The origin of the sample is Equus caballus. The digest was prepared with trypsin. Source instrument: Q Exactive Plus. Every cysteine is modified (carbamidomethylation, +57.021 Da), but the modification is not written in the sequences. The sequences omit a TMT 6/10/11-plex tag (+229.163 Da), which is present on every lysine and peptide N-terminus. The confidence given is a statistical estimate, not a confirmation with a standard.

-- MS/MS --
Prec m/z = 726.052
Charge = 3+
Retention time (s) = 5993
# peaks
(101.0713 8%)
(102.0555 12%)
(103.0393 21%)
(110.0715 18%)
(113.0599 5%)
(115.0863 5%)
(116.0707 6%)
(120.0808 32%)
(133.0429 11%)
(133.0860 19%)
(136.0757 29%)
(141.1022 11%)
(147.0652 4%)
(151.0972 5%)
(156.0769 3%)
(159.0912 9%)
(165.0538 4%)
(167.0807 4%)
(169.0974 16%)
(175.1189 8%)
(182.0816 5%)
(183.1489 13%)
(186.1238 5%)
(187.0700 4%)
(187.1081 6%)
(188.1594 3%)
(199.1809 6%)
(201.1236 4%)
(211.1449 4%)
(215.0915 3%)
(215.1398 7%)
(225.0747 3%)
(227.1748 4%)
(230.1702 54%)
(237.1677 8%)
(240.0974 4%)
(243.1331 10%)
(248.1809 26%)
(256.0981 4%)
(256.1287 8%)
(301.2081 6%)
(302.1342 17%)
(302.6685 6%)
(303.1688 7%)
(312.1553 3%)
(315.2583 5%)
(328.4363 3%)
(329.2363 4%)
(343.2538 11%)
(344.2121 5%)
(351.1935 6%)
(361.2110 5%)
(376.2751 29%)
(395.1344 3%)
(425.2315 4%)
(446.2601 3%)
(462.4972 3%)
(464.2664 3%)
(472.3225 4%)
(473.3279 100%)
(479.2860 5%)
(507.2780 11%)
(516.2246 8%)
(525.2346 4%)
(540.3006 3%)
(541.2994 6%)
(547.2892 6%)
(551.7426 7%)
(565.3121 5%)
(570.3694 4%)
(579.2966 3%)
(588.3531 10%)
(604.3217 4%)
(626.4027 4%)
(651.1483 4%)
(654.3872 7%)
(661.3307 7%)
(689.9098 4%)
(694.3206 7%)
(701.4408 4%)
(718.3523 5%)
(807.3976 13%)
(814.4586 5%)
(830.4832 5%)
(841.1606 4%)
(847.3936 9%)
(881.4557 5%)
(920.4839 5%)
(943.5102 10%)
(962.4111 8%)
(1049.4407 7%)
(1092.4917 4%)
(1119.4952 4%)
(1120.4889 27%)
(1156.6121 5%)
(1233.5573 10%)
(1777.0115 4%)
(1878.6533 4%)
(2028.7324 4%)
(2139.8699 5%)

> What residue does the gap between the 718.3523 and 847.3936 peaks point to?
Difference 129.0413, in line with glutamate (E) (residue mass 129.0426).

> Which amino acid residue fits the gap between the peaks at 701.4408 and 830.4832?
Gap of 129.0424 observed, consistent with residue mass 129.0426 for glutamate (E).

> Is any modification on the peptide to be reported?
No reportable modification.

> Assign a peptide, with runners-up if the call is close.
MWNGEDSALLELDPK [99%]

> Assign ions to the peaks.
473.33 → y2
230.17 → tag ion
376.28 → y1
1120.49 → b8
102.06 → imm. E
588.35 → y3
159.09 → imm. W
847.39 → b5
237.17 → y2(2+)
962.41 → b6
661.33 → b3
547.29 → b2
718.35 → b4
361.21 → b1
830.48 → y5
1092.49 → a8
701.44 → y4

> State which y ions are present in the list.
y1, y2, y3, y4 and y5.